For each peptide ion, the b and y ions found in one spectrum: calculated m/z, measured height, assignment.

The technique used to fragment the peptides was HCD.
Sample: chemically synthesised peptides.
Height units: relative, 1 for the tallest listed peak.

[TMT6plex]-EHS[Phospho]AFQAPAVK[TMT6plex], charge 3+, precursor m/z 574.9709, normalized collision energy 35
248.639: 0.02 [b2++]
322.221: 0.32 [y4++]
332.139: 0.12 [b3++]
357.739: 0.02 [y5++]
359.213: 0.05 [b1+]
367.657: 0.14 [b4++]
376.276: 0.40 [y1+]
441.191: 0.08 [b5++]
475.344: 0.41 [y2+]
496.272: 0.09 [b2+]
505.221: 0.26 [b6++]
540.739: 0.04 [b7++]
546.381: 0.33 [y3+]
589.266: 0.01 [b8++]
643.434: 1.00 [y4+]
714.471: 0.16 [y5+]
842.530: 0.01 [y6+]
881.376: 0.08 [b5+]
1009.434: 0.03 [b6+]
1080.471: 0.03 [b7+]

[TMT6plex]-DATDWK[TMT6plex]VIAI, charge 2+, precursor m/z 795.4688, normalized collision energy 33
203.139: 0.02 [y2+]
345.197: 0.14 [b1+]
416.234: 0.08 [b2+]
517.282: 0.05 [b3+]
588.327: 0.42 [b6++]
632.309: 0.46 [b4+]
637.861: 0.79 [b7++]
694.403: 1.00 [b8++]
729.922: 0.73 [b9++]
772.549: 0.04 [y5+]
818.388: 0.05 [b5+]
958.629: 0.21 [y6+]
1073.656: 0.03 [y7+]
1174.703: 0.04 [y8+]
1245.740: 0.05 [y9+]

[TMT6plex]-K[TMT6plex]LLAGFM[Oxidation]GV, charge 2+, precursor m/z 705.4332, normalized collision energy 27
322.143: 0.17 [y3+]
442.820: 0.16 [b4++]
471.331: 0.06 [b5++]
526.233: 0.04 [y5+]
544.865: 0.37 [b6++]
587.428: 0.06 [b1+]
597.270: 0.06 [y6+]
618.383: 1.00 [b7++]
646.894: 0.40 [b8++]
700.512: 0.06 [b2+]
710.354: 0.05 [y7+]
813.596: 0.13 [b3+]
884.633: 0.17 [b4+]
941.655: 0.06 [b5+]
1088.723: 0.13 [b6+]

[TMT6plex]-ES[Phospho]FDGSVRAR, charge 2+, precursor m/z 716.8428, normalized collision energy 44
175.119: 0.92 [y1+]
246.156: 0.39 [y2+]
323.193: 0.12 [y6++]
359.213: 1.00 [b1+]
402.257: 0.09 [y3+]
454.241: 0.07 [y8++]
645.379: 0.61 [y6+]

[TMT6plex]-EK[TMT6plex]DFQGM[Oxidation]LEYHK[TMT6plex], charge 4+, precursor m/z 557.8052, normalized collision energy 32
257.171: 1.00 [y2++]
338.703: 0.68 [y3++]
358.739: 0.07 [b2++]
376.276: 0.96 [y1+]
403.224: 0.09 [y4++]
416.252: 0.54 [b3++]
459.766: 0.08 [y5++]
489.787: 0.13 [b4++]
513.335: 0.91 [y2+]
553.816: 0.63 [b5++]
561.794: 0.03 [y7++]
582.327: 0.86 [b6++]
618.315: 0.06 [b11+++]
655.844: 0.65 [b7++]
676.398: 0.42 [y3+]
699.358: 0.06 [y9++]
712.386: 0.25 [b8++]
776.908: 0.44 [b9++]
805.441: 0.09 [y4+]
858.439: 0.11 [b10++]
918.525: 0.02 [y5+]

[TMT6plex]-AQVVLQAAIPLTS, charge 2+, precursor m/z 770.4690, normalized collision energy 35
207.098: 0.25 [y2+]
301.207: 0.05 [b1+]
320.182: 0.05 [y3+]
417.234: 0.58 [y4+]
429.266: 0.15 [b2+]
528.334: 0.40 [b3+]
530.318: 0.03 [y5+]
627.403: 1.00 [b4+]
740.487: 0.50 [b5+]
868.545: 0.37 [b6+]
939.582: 0.48 [b7+]
1010.620: 0.78 [b8+]
1123.704: 0.15 [b9+]

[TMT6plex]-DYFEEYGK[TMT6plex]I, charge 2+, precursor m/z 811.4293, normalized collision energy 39
345.197: 1.00 [b1+]
489.360: 0.12 [y2+]
508.260: 0.42 [b2+]
546.381: 0.30 [y3+]
655.329: 0.26 [b3+]
709.445: 0.25 [y4+]
745.882: 0.06 [b8++]
784.371: 0.35 [b4+]
838.487: 0.14 [y5+]
913.414: 0.41 [b5+]
967.530: 0.10 [y6+]
1076.477: 0.10 [b6+]
1114.598: 0.07 [y7+]
1133.499: 0.07 [b7+]
1277.661: 0.07 [y8+]